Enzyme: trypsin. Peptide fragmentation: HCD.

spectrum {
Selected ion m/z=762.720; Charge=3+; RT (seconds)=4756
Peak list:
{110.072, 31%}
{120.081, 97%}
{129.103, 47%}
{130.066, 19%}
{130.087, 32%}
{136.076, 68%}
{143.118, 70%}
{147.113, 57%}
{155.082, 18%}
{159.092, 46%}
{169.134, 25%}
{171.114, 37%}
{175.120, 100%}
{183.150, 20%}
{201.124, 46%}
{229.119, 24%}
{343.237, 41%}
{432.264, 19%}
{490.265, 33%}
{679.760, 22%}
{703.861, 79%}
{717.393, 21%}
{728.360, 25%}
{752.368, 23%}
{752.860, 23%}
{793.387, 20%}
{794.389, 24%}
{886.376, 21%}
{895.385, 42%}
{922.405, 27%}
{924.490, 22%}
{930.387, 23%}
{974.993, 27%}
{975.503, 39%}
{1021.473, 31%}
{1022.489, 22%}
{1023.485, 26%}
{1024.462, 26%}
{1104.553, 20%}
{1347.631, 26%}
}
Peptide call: VHFPNPDDVIEVFVDGYPVK
Assignment confidence: 90%
Bonds covered: 5 of 19; Neutral mass: 2285.138 Da; Stretches of unproven order: V1-D8, I10-V12, F13-Y17, P18-V19
Peaks accounted for: Imm-H = 110.07; Imm-F = 120.08; y1-H2O = 129.10; y1-NH3 = 130.09; Imm-Y = 136.08; y1 = 147.11; y3 = 343.24; b8 = 922.41; y8 = 924.49; b9 = 1021.47